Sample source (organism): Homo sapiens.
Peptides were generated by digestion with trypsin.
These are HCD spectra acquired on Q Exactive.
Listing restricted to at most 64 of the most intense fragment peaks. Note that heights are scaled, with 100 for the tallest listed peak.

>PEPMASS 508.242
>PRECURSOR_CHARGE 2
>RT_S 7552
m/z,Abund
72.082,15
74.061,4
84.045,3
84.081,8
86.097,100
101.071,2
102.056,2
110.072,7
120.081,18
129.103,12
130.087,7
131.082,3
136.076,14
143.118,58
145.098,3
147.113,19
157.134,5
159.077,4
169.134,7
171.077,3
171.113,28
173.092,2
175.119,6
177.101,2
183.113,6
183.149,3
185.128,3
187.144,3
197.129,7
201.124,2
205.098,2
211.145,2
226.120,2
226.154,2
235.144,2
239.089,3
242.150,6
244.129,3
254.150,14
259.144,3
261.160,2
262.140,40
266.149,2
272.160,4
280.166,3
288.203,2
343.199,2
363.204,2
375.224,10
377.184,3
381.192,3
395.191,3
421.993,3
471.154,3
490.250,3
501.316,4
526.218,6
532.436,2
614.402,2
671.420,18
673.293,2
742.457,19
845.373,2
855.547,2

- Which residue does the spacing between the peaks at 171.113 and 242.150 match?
  The observed gap, 71.037, agrees with the residue mass of alanine (A), 71.037.

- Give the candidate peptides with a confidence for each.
  GLATFC(+47.98)LDK (confidence 90%)

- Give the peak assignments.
    147.113 y1
  262.140 y2
  375.224 y3
  526.218 y4
  673.293 y5
  845.373 y7
  171.113 b2
  242.150 b3
  343.199 b4
  129.103 y1-H2O
  130.087 y1-NH3
  244.129 y2-H2O
  143.118 a2
  145.098 internal-AT-CO
  157.134 internal-LA-CO
  173.092 internal-AT
  185.128 internal-LA
  471.154 internal-ATFC(+47.98)
  74.061 immonium T
  84.081 immonium K-NH3
  86.097 immonium L/I
  120.081 immonium F

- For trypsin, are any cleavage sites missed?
  No.

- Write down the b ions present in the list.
  b2, b3 and b4.